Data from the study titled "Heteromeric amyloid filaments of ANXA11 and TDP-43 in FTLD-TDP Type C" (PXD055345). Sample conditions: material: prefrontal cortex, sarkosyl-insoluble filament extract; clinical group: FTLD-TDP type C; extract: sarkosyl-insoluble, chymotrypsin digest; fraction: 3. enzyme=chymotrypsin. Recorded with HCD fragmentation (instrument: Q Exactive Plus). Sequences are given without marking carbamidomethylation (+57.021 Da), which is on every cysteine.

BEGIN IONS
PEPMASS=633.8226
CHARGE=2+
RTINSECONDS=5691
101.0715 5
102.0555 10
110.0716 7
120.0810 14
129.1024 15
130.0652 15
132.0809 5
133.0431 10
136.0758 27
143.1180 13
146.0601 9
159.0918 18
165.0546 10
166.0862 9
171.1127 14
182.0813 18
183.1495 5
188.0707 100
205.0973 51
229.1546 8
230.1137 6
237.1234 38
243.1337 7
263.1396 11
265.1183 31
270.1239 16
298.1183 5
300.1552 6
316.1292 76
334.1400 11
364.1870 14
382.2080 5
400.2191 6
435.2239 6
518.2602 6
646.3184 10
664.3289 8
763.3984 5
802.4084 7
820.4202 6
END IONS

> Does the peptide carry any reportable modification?
None to report.

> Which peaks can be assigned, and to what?
  101.0715 Imm-Q
  102.0555 Imm-E
  136.0758 Imm-Y
  143.1180 int VA-CO
  159.0918 Imm-W
  171.1127 int VA
  205.0973 y1+
  230.1137 int TQ
  237.1234 a2+
  243.1337 int IE
  263.1396 int YV
  265.1183 b2+
  300.1552 int GIE
  316.1292 y2-H2O+
  334.1400 y2+
  364.1870 b3+
  400.2191 int VATQ
  435.2239 b4+
  518.2602 b5-H2O+
  646.3184 b6-H2O+
  664.3289 b6+
  763.3984 b7+
  802.4084 b8-H2O+
  820.4202 b8+

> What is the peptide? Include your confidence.
TYVATQVGIEW
Posterior probability: 0.99
Alternative assignments: none in contention